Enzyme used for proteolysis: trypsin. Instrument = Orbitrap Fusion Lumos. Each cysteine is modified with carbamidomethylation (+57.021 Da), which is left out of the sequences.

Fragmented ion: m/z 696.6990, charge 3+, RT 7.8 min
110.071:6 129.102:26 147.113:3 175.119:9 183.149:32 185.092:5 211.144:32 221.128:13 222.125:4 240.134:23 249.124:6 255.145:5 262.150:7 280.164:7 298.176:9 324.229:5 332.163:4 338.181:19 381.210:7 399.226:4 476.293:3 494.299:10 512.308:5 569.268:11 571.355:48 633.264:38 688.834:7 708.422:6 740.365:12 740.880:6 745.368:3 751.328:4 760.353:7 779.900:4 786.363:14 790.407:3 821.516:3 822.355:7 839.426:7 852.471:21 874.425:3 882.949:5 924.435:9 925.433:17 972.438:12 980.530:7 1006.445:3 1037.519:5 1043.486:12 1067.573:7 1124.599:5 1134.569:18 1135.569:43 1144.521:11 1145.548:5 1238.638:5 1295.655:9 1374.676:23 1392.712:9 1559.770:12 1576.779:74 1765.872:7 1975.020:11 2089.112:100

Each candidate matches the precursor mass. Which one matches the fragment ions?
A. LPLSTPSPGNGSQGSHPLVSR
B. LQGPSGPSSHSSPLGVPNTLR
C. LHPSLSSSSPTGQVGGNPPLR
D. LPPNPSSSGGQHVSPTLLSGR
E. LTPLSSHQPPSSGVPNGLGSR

Candidate A, LPLSTPSPGNGSQGSHPLVSR. Matched fragment ions of the b and y series: 19 for A, 2 for B, 2 for C, 3 for D and 6 for E.

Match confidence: 0.99
Ions assigned: 1576.78 -> y16, 571.36 -> y5, 211.14 -> b2, 183.15 -> a2, 1374.68 -> y14-H2O, 852.47 -> y8, 740.37 -> y15++, 1559.77 -> y16-NH3, 1975.02 -> y20, 494.30 -> b5-H2O, 1295.66 -> y13, 175.12 -> y1, 1392.71 -> y14, 298.18 -> int PLS, 262.15 -> y2, 839.43 -> y17++, 280.16 -> int PLS-H2O, 980.53 -> y9, 1067.57 -> y10, 708.42 -> y6, 110.07 -> imm H, 324.23 -> b3, 185.09 -> int PS, 1238.64 -> y12, 1124.60 -> y11, 512.31 -> b5, 882.95 -> y18++, 399.23 -> int PLST, 779.90 -> y16-H2O++, 874.43 -> y18-NH3++